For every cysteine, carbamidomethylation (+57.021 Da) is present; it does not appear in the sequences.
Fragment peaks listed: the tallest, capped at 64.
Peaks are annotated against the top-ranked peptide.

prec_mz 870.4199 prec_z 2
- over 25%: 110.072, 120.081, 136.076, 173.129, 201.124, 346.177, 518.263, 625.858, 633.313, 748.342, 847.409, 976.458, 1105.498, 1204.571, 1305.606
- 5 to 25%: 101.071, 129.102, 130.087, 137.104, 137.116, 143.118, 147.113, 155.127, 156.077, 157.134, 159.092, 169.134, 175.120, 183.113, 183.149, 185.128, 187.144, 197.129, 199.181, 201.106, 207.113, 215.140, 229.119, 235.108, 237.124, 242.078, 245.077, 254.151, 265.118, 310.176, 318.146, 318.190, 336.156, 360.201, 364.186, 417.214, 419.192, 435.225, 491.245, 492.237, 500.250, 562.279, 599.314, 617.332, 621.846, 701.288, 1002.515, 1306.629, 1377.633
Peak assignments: {"175.120": "y1", "360.201": "y3", "491.245": "y4", "562.279": "y5", "633.313": "y6", "748.342": "y7", "847.409": "y8", "976.458": "y9", "1105.498": "y10", "1204.571": "y11", "1305.606": "y12", "201.124": "b2", "364.186": "b3", "435.225": "b4", "183.113": "b2-H2O", "346.177": "b3-H2O", "417.214": "b4-H2O", "518.263": "b5-H2O", "617.332": "b6-H2O", "173.129": "a2", "207.113": "int YA-CO", "229.119": "int VE", "235.108": "int YA", "237.124": "int TY-CO", "265.118": "int TY", "318.146": "int TYA-H2O", "336.156": "int TYA", "136.076": "imm. Y"}
Call: VTYATVEEVDAAMNAR
Match confidence: 99%
Mods: none
Calculated mass: 1738.8196 Da
Mass error: +3.2 ppm
Backbone bonds with an ion: 13 of 15

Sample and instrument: Derived from Homo sapiens. Conditions of this sample: material: formalin-fixed paraffin-embedded tumor tissue; clinical group: diffuse large B-cell lymphoma; mixed: patient tumor and super-SILAC cell line standard; extract: tryptic peptides, strong anion exchange fractionation. Dissociation method: HCD.